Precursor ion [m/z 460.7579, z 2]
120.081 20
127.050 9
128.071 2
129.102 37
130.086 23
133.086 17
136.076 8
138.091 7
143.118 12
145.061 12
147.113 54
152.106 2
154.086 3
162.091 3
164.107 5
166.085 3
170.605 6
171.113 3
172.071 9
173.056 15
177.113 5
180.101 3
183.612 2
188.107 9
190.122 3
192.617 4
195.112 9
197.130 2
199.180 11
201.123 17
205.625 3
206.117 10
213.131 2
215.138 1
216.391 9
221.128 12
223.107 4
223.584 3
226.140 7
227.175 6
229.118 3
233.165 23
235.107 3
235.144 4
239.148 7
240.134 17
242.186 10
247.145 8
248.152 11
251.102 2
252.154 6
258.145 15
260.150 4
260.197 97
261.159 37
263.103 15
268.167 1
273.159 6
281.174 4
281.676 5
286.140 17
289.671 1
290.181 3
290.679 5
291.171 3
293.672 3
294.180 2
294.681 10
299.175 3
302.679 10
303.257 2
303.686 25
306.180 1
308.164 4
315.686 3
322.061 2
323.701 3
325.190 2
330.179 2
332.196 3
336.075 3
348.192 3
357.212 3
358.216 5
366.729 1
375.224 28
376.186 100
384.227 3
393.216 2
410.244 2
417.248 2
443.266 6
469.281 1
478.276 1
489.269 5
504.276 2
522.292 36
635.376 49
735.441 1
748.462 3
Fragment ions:
147.113	y1
260.197	y2
375.224	y3
522.292	y4
635.376	y5
748.462	y6
173.056	b2
286.140	b3
129.102	y1-H2O
130.086	y1-NH3
242.186	y2-H2O
357.212	y3-H2O
504.276	y4-H2O
145.061	a2
258.145	a3
376.186	internal-LFD
489.269	internal-ILFD
120.081	Imm-F
Suggested sequence: DGILFDIK (very high)
PTMs: none | Intensity explained: 52% | Cleavages seen: 6 of 7 | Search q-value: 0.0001 | Measured neutral mass: 919.501 Da | Order taken from the database: D1-G2

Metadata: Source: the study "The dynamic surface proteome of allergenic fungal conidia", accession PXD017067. The sample: organism: Alternaria alternata; material: resting conidia. Proteins were cut into peptides with trypsin. The data come from Q Exactive.